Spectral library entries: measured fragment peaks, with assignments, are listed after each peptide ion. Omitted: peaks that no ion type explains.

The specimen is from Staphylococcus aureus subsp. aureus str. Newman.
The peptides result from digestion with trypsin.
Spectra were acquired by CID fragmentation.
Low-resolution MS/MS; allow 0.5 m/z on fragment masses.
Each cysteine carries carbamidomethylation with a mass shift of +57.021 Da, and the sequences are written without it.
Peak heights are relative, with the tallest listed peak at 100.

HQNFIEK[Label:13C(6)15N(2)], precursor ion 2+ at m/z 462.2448
* 137.0 11 y1-H2O
* 155.1 11 y1
* 266.1 32 b2
* 284.2 9 y2
* 397.2 10 y3
* 453.0 100 parent-H2O 2+
* 509.3 4 b4-H2O
* 527.3 19 b4
* 544.4 6 y4
* 640.4 43 b5
* 641.5 5 b5 M+1
* 658.4 44 y5
* 769.4 62 b6
* 770.5 5 b6 M+1
* 786.5 55 y6
* 787.4 8 y6 M+1
Chance of being right: 99%

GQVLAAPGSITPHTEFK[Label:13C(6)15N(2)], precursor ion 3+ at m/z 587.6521
* 186.1 8 b2
* 285.2 11 b3
* 398.3 6 b4
* 469.3 5 b5
* 523.4 4 b6-NH3
* 540.4 5 b6
* 611.3 39 y11 2+
* 646.8 36 y12 2+
* 682.4 67 y13 2+
* 730.0 3 y14-H2O 2+
* 738.9 100 y14 2+
* 766.4 4 y6
* 779.4 2 y15-H2O 2+
* 788.4 77 y15 2+
Chance of being right: 99%

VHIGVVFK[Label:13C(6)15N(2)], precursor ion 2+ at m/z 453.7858
* 209.2 5 a2
* 220.1 14 b2-NH3
* 237.1 45 b2
* 284.2 2 y2-H2O
* 302.3 4 y2
* 332.3 2 b3-H2O
* 350.3 21 b3
* 351.3 2 b3 M+1
* 401.4 5 y3
* 404.3 69 y7 2+
* 444.8 52 parent-H2O 2+
* 557.4 37 y5
* 605.4 8 b6
* 670.5 100 y6
* 752.5 9 b7
* 807.6 2 y7
Chance of being right: 99%